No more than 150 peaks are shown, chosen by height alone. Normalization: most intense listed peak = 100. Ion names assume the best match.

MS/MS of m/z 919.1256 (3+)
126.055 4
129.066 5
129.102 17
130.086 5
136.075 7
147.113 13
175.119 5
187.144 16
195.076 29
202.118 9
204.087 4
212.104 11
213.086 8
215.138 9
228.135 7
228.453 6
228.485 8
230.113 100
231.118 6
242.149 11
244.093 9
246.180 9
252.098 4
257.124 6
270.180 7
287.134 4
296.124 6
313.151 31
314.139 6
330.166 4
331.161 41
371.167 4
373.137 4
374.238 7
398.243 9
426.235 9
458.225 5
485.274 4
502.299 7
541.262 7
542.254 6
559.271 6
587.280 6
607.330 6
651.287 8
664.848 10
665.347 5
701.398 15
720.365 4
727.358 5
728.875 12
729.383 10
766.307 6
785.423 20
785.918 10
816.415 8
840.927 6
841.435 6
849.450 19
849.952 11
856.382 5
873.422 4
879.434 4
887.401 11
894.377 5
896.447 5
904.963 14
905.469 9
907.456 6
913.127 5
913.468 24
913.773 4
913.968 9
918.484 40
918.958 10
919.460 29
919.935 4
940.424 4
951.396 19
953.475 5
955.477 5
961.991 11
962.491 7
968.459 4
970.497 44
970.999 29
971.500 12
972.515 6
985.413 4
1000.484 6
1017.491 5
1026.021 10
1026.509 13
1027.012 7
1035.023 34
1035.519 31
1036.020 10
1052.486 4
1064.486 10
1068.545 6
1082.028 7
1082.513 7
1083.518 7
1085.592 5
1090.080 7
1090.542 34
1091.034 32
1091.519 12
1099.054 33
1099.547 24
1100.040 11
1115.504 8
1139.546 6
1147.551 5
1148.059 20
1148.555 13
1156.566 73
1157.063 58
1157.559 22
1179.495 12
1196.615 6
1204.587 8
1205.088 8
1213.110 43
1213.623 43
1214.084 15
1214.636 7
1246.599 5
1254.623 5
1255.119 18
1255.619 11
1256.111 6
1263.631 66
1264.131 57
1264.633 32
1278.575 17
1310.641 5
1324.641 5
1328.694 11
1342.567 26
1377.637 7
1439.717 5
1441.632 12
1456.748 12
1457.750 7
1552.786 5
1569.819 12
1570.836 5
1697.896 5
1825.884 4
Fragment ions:
y1	147.113
y2	246.180
y3	374.238
y4	502.299
y6	701.398
y7	816.415
y8	972.515
y9	1085.592
y10^2	607.330
y11	1328.694
y11^2	664.848
y12	1456.748
y12^2	728.875
y13	1569.819
y13^2	785.423
y14	1697.896
y14^2	849.450
y15^2	913.468
y16^2	970.497
y17^2	1035.023
y18^2	1099.054
y19^2	1156.566
y20^2	1213.110
y21^2	1263.631
b2	230.113
b3	331.161
b5	559.271
y1-H2O	129.102
y1-NH3	130.086
y4-NH3	485.274
y12-NH3	1439.717
y12-NH3^2	720.365
y13-NH3	1552.786
y14-NH3^2	840.927
y15-NH3^2	904.963
y16-NH3^2	961.991
y17-H2O^2	1026.021
y17-NH3^2	1026.509
y18-NH3^2	1090.542
y19-H2O^2	1147.551
y19-NH3^2	1148.059
y20-NH3^2	1204.587
y21-H2O^2	1254.623
y21-NH3^2	1255.119
b2-H2O	212.104
b2-NH3	213.086
b3-H2O	313.151
b3-NH3	314.139
b4-H2O	426.235
b5-H2O	541.262
b5-NH3	542.254
b21-H2O^2	1246.599
a2	202.118
p-H2O^3	913.127
int(TL-CO)	187.144
int(TL)	215.138
int(QV)	228.135
int(QL)	242.149
int(DQ)	244.093
int(QQ)	257.124
int(TLD)	330.166
int(NQQ)	371.167
int(DQE)	373.137
int(QTLD)	458.225
b2+i	231.118
y11^2+i	665.347
y12^2+i	729.383
y14-NH3^2+i	841.435
y14^2+i	849.952
y15-NH3^2+i	905.469
y15^2+i	913.968
y16-NH3^2+i	962.491
y16^2+i	970.999
y16^2+2i	971.500
y17-NH3^2+i	1027.012
y17^2+i	1035.519
y17^2+2i	1036.020
y18^2+i	1099.547
y18^2+2i	1100.040
y19-NH3^2+i	1148.555
y19^2+i	1157.063
y19^2+2i	1157.559
y20-NH3^2+i	1205.088
y21-NH3^2+i	1255.619
y21-NH3^2+2i	1256.111
y21^2+i	1264.131
y21^2+2i	1264.633
y12+i	1457.750
Proposed sequence: TQTLDQENQQLQDQLRDAQQQVK
Match probability: 0.99
Mods: none
Calculated mass: 2754.3533 Da
Precursor mass error: +0.6 ppm
Share of listed intensity explained: 70%
Backbone bonds with an ion: 20 of 22
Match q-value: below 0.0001
Protein's organism: Homo sapiens
Measured neutral mass: 2754.355 Da
Order taken from the database: T1-Q2, A18-Q19
Likely also present: GVIQVYDLGQDGQGM[Oxidation]SR, 2+, precursor 919.94. Ions: y1 175.119, b3 270.180, y6 651.287, y8 894.377, y9 951.396, y12 1342.567, y13 1441.632

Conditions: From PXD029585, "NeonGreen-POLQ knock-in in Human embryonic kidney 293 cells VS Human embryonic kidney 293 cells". The sample was obtained from Homo sapiens. Digestion was done with trypsin. The mass spectrometer used was Orbitrap Exploris 480, with HCD as the fragmentation method.